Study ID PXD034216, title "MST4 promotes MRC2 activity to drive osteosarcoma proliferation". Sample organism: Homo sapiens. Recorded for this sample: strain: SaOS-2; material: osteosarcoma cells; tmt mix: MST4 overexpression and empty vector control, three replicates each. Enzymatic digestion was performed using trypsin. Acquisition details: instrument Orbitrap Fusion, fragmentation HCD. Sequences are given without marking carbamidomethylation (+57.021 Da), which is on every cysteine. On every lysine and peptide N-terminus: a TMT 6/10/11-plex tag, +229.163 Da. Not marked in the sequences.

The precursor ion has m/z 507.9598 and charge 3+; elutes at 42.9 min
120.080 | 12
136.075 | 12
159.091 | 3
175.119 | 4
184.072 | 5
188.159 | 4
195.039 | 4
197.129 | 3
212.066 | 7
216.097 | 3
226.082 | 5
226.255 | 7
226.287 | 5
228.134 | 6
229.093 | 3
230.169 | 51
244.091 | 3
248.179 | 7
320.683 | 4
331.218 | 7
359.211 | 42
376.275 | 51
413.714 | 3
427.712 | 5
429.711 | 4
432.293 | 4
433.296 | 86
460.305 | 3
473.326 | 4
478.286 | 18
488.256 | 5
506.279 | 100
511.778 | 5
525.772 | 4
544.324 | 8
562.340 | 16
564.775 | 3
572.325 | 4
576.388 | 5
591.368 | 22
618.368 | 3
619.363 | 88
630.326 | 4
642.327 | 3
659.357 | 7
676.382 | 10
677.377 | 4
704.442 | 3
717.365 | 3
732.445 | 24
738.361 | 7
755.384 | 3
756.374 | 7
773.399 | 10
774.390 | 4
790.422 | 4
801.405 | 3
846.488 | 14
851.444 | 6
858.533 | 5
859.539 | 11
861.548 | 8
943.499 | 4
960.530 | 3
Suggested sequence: EFILNNEGK - very high, 99%
Elemental formula: C63[13C]8H114N14[15N]2O20 | Precursor error: -1.9 ppm | Source protein: Formin-like protein 2 (FMNL2, Q96PY5) | Precursor neutral mass: 1520.858 Da
Peak identities:
120.080 | 12 <imm. F>
136.075 | 12 <unknown>
159.091 | 3 <unknown>
175.119 | 4 <unknown>
184.072 | 5 <unknown>
188.159 | 4 <unknown>
195.039 | 4 <unknown>
197.129 | 3 <unknown>
212.066 | 7 <unknown>
216.097 | 3 <NE-CO internal>
226.082 | 5 <NE-H2O internal>
226.255 | 7 <unknown>
226.287 | 5 <unknown>
228.134 | 6 <LN internal>
229.093 | 3 <NN internal>
230.169 | 51 <cleaved tag>
244.091 | 3 <NE internal>
248.179 | 7 <unknown>
320.683 | 4 <unknown>
331.218 | 7 <a1>
359.211 | 42 <b1>
376.275 | 51 <y1>
413.714 | 3 <unknown>
427.712 | 5 <unknown>
429.711 | 4 <unknown>
432.293 | 4 <unknown>
433.296 | 86 <y2>
460.305 | 3 <unknown>
473.326 | 4 <unknown>
478.286 | 18 <a2>
488.256 | 5 <unknown>
506.279 | 100 <b2>
511.778 | 5 <unknown>
525.772 | 4 <unknown>
544.324 | 8 <y3-H2O>
562.340 | 16 <y3>
564.775 | 3 <unknown>
572.325 | 4 <unknown>
576.388 | 5 <unknown>
591.368 | 22 <a3>
618.368 | 3 <unknown>
619.363 | 88 <b3>
630.326 | 4 <unknown>
642.327 | 3 <unknown>
659.357 | 7 <y4-NH3>
676.382 | 10 <y4>
677.377 | 4 <unknown>
704.442 | 3 <unknown>
717.365 | 3 <unknown>
732.445 | 24 <b4>
738.361 | 7 <unknown>
755.384 | 3 <unknown>
756.374 | 7 <unknown>
773.399 | 10 <y5-NH3>
774.390 | 4 <unknown>
790.422 | 4 <y5>
801.405 | 3 <unknown>
846.488 | 14 <b5>
851.444 | 6 <unknown>
858.533 | 5 <unknown>
859.539 | 11 <unknown>
861.548 | 8 <unknown>
943.499 | 4 <b6-NH3>
960.530 | 3 <b6>